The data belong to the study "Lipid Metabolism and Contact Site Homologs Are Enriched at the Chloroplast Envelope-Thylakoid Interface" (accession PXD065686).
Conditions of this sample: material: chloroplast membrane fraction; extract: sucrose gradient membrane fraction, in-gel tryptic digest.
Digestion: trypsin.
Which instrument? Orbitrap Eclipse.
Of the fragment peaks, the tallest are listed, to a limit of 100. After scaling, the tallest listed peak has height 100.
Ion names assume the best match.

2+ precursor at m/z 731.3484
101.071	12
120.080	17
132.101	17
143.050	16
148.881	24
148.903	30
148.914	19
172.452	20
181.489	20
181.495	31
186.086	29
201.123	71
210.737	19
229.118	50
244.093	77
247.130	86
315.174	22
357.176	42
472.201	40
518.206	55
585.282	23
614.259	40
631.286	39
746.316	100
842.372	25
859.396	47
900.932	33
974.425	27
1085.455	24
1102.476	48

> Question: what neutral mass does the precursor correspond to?
1460.682 Da, from (m/z − 1.00728) × 2.

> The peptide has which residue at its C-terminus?
It is leucine or isoleucine (L/I).

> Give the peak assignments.
Q immonium (101.071), y(1) (132.101), b(2) (186.086), y(2)-H2O (229.118), internal DQ (244.093), y(2) (247.130), internal IDQ (357.176), internal DIDQ (472.201), b(5) (518.206), y(5)-H2O (585.282), b(6)-NH3 (614.259), b(6) (631.286), b(7) (746.316), b(8)-NH3 (842.372), b(8) (859.396), b(9) (974.425), b(10)-NH3 (1085.455), b(10) (1102.476)

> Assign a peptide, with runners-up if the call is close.
* NAANM[+15.9949]IDIDQLDI - near certain, 99%

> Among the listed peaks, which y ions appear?
y1 and y2.

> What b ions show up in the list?
b2, b5, b6, b7, b8, b9 and b10.

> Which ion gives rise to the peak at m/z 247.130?
The peak at m/z 247.130 is y(2): the last 2 residues (DI), charge 1+.